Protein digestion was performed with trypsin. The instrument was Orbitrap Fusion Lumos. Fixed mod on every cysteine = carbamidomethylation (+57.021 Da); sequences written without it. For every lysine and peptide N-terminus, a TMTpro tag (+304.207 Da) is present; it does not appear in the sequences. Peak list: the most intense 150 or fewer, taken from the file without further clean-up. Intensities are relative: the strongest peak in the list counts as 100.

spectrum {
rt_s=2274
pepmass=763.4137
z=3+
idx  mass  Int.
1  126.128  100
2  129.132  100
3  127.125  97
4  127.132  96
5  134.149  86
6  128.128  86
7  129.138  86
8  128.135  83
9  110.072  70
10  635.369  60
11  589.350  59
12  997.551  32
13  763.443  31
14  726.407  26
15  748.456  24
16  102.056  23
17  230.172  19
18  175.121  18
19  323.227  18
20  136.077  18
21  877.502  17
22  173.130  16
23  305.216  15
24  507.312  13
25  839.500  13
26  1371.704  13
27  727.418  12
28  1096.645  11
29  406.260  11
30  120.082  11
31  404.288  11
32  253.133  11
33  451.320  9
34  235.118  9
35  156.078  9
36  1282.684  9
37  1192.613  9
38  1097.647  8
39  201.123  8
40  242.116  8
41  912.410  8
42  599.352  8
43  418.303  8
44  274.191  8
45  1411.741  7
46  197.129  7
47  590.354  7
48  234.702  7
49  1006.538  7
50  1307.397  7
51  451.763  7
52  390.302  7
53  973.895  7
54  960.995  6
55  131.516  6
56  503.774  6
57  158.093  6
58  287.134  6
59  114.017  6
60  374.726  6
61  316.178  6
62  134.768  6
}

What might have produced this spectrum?
TTQLEEGEVGTLHPVFAR (99%)

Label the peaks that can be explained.
175.121 (y1), 589.350 (y5), 726.407 (y6), 839.500 (y7), 997.551 (y9), 1096.645 (y10), 1282.684 (y12), 1411.741 (y13), 406.260 (b1), 507.312 (b2), 635.369 (b3), 748.456 (b4), 877.502 (b5), 1006.538 (b6), 1192.613 (b8), 158.093 (y1-NH3), 197.129 (int PV), 235.118 (int HP), 102.056 (Imm-E), 110.072 (Imm-H), 120.082 (Imm-F), 305.216 (cleaved tag), 126.128 (reporter ion), 127.125 (reporter ion), 127.132 (reporter ion), 128.128 (reporter ion), 128.135 (reporter ion), 129.132 (reporter ion), 129.138 (reporter ion), 134.149 (reporter ion), 590.354 (y5 M+1), 1097.647 (y10 M+1)

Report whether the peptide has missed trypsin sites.
Missed sites: 0.